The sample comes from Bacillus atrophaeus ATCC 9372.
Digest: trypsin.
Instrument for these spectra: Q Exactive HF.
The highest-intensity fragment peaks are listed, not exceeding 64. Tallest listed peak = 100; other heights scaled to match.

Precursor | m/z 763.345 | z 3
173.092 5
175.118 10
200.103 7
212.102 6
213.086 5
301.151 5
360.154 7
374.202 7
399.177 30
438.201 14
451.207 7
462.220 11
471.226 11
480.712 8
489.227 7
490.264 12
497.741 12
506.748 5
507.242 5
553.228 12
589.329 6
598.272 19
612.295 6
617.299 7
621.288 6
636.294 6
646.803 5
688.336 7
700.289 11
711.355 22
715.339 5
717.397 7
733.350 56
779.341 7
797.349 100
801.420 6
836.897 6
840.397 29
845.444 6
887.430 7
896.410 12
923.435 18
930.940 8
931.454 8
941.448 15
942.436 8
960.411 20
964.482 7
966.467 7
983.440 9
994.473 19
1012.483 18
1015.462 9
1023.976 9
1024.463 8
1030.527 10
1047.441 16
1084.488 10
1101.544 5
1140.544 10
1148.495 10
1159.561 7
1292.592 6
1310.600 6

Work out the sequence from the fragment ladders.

Precursor: m/z 763.345; charge: 3+; neutral mass: 2287.013 Da.

y series, reading in from the C-terminus, initial value water plus a proton (19.018):
y(n) 438.201: +419.183 = an unresolved gap
y(n) 553.228: +115.027 = D
y(n) 700.289: +147.061 = F
y(n) 797.349: +97.060 = P
y(n) 960.411: +163.062 = Y
y(n) 1047.441: +87.030 = S
y(n) 1148.495: +101.054 = T
Final y -> MH+: 1139.53 = an unresolved gap

For the b series, read from the N-terminus and start from a proton (1.007):
b(n) 451.207: +450.200 = an unresolved gap
b(n) 598.272: +147.065 = F
b(n) 711.355: +113.083 = L/I
b(n) 840.397: +129.042 = E
b(n) 941.448: +101.051 = T
b(n) 1012.483: +71.035 = A
b(n) 1140.544: +128.061 = Q

These steps get as far as [450.200]FLETAQTSYPFD[419.183], leaving the gaps open. Read L as L or I.

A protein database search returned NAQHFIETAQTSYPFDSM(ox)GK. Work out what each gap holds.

NAQH accounts for the 450.200 gap (calc. 450.198).
SM(ox)GK accounts for the 419.183 gap (calc. 419.184).
The whole peptide comes to 2287.022 Da, against 2287.013 measured.

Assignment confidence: 0.99
Fragment matches: 173.09 -> int. TA; 200.10 -> int. AQ; 301.15 -> int. TAQ; 360.15 -> int. PFD; 374.20 -> y4-CH4SO; 399.18 -> y7 2+; 438.20 -> y4; 451.21 -> b4; 462.22 -> b8-H2O 2+; 471.23 -> b8 2+; 480.71 -> y8 2+; 489.23 -> y5-CH4SO; 497.74 -> b9-H2O 2+; 506.75 -> b9 2+; 553.23 -> y5; 598.27 -> b5; 612.30 -> b11-H2O 2+; 636.29 -> y6-CH4SO; 700.29 -> y6; 711.36 -> b6; 733.35 -> y7-CH4SO; 779.34 -> y7-H2O; 797.35 -> y7; 840.40 -> b7; 896.41 -> y8-CH4SO; 923.44 -> b8-H2O; 941.45 -> b8; 960.41 -> y8; 983.44 -> y9-CH4SO; 994.47 -> b9-H2O; 1012.48 -> b9; 1047.44 -> y9; 1084.49 -> y10-CH4SO; 1140.54 -> b10; 1148.50 -> y10; 1310.60 -> b12-H2O
Another precursor seems to contribute: MKEPTLDEAIEGQQQVTVDR, 3+, precursor 763.05. Ions: 175.12 -> y1; 490.26 -> y4; 589.33 -> y5; 845.44 -> y7; 1030.53 -> y9; 1159.56 -> y10